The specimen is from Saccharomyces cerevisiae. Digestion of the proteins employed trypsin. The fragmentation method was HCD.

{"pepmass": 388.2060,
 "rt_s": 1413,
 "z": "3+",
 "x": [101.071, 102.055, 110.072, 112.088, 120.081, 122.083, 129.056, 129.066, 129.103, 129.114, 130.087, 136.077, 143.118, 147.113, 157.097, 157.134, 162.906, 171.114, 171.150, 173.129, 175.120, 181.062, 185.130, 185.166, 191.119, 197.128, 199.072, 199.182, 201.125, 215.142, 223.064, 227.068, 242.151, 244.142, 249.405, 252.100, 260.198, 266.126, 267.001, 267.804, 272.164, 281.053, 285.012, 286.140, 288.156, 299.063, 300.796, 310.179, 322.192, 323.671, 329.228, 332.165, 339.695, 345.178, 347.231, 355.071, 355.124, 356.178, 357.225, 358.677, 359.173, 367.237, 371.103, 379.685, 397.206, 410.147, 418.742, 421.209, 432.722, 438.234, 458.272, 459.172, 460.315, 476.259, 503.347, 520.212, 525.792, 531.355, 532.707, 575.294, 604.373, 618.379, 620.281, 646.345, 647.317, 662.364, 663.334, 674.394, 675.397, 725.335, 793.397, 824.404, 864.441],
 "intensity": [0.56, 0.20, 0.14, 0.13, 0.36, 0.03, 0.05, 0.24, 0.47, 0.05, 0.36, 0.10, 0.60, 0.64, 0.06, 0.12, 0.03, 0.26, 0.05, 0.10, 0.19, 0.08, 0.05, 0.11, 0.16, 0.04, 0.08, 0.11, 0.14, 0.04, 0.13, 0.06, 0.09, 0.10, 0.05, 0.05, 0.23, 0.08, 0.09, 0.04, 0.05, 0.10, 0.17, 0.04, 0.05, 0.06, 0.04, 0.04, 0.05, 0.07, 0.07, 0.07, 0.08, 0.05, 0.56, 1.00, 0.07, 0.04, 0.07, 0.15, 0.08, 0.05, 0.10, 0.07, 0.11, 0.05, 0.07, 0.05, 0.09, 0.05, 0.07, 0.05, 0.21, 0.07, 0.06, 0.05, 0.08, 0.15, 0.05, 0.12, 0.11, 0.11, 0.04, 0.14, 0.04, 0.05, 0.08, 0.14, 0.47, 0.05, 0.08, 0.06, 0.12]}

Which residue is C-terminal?
K, lysine.

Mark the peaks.
147.11 → y1 +K
310.18 → y2 +Y
438.23 → y3 +Q
575.29 → y4 +H
288.16 → y4^2
323.67 → y5^2 +A
793.40 → y6 +F
397.21 → y6^2
864.44 → y7 +A
432.72 → y7^2
129.07 → b2 +GA
129.10 → y1-H2O
130.09 → y1-NH3
421.21 → y3-NH3
101.07 → a2
242.15 → int AGL
110.07 → H immonium
120.08 → F immonium
136.08 → Y immonium

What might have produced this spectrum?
{"GAGLAFAHQYK": "99%"}

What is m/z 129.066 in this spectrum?
The peak at m/z 129.066 is b2: the first 2 residues (GA), charge 1+.

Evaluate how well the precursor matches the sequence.
theoretical_mz=388.2050; error=+2.6 ppm.